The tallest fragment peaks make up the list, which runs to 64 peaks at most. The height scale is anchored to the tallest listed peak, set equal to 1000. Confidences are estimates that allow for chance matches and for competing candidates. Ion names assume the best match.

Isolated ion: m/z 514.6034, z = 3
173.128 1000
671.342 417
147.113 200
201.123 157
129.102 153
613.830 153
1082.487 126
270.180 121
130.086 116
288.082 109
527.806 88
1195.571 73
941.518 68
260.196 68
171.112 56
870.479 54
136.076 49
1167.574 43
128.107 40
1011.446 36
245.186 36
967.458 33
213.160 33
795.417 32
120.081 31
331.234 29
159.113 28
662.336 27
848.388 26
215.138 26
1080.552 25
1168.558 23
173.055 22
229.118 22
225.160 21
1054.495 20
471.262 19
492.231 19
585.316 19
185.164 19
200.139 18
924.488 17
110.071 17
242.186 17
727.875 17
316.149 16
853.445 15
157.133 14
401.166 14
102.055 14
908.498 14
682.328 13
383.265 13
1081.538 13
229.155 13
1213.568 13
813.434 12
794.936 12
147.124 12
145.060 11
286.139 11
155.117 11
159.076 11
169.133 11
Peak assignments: 147.113 y1 +K | 260.196 y2 +L | 331.234 y3 +A | 870.479 y7 | 941.518 y8 +A | 471.262 y8++ | 527.806 y9++ +L | 585.316 y10++ +D | 613.830 y11++ +G | 671.342 y12++ +D | 727.875 y13++ +L | 201.123 b2 +SL | 316.149 b3 +D | 129.102 y1-H2O | 130.086 y1-NH3 | 242.186 y2-H2O | 853.445 y7-NH3 | 924.488 y8-NH3 | 662.336 y12-H2O++ | 173.128 a2 | 145.060 internal DG-CO | 173.055 internal DG | 229.118 internal LD | 286.139 internal LDG | 288.082 internal DGD | 401.166 internal LDGD | 136.076 Imm-Y
ID: SLDGDLAGRYYALK
Est. probability: 99%
Chemical formula: C69H108N18O22 | Share of listed intensity explained: 73% | Cleavages seen: 10 of 13 | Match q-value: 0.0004 | Precursor neutral mass: 1540.788 Da | Order not shown by the fragments: G8-Y11

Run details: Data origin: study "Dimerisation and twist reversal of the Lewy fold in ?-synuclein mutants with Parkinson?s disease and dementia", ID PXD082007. The material is from Homo sapiens. Sample details: material: brain; extract: sarkosyl-insoluble fraction; method: label-free LC-MS/MS, Q Exactive Plus. The peptides result from digestion with trypsin. Fragmented by HCD.